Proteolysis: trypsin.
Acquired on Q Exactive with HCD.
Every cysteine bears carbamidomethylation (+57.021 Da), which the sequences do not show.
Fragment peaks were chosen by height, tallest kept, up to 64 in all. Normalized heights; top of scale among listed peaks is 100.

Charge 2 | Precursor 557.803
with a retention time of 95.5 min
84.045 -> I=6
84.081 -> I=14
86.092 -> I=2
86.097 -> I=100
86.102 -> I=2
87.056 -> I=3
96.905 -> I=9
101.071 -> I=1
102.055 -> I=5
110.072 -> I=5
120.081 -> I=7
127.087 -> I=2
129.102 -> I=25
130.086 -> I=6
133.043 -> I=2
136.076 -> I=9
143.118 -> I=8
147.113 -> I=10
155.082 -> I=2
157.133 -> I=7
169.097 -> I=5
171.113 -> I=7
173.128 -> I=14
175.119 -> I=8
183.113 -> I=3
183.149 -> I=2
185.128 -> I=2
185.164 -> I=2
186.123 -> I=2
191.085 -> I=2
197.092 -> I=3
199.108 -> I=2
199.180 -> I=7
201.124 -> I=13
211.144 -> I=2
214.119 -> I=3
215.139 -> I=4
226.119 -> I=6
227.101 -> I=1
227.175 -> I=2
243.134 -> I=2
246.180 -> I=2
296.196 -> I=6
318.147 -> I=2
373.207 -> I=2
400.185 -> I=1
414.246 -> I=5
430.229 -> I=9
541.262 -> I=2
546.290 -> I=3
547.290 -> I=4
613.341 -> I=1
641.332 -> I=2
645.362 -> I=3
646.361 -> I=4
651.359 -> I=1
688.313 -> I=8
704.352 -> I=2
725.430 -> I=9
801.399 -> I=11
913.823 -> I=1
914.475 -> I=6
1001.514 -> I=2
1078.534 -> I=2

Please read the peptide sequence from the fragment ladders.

The precursor m/z of 557.803 at charge 2+ translates to a neutral mass of 1113.591 Da.

Stepping through the y ions from the C-terminus, beginning from water plus a proton (19.018):
y1 147.113: +128.095 = K
y3 373.207: +226.094 = possibly E + P (order not shown)
y4 430.229: +57.022 = G
y6 688.313: +258.084 = perhaps E + E
y7 801.399: +113.086 = L/I
y8 914.475: +113.076 = L/I
y9 1001.514: +87.039 = S
The gap from the last y ion to the whole peptide (MH+) is 113.08, which corresponds to L/I

The steps fix LSLL<258.084>G<226.094>K, where a mass stands for residues that they leave open. Any L could be I.

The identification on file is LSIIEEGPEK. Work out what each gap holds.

Gap 258.084 -> EE (258.085)
Gap 226.094 -> PE (226.095)
Its calculated mass is 1113.592 Da, and the precursor gives 1113.591.

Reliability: 0.99
Identified fragments: imm(L/I) (86.097) | y(1)-H2O (129.102) | imm(K-NH3) (84.081) | a(2) (173.128) | b(2) (201.124) | y(7) (801.399) | y(1) (147.113) | y(4) (430.229) | y(6) (688.313) | internal II-CO (199.180) | imm(E-H2O) (84.045) | b(3)-H2O (296.196) | y(1)-NH3 (130.086) | y(8) (914.475) | imm(E) (102.055) | internal IE-CO (215.139) | b(2)-H2O (183.113) | y(9) (1001.514) | internal IE (243.134) | internal PE-CO (199.108) | y(3) (373.207) | y(5)-H2O (541.262) | internal GP (155.082) | internal II (227.175) | internal GP-CO (127.087) | internal PE (227.101)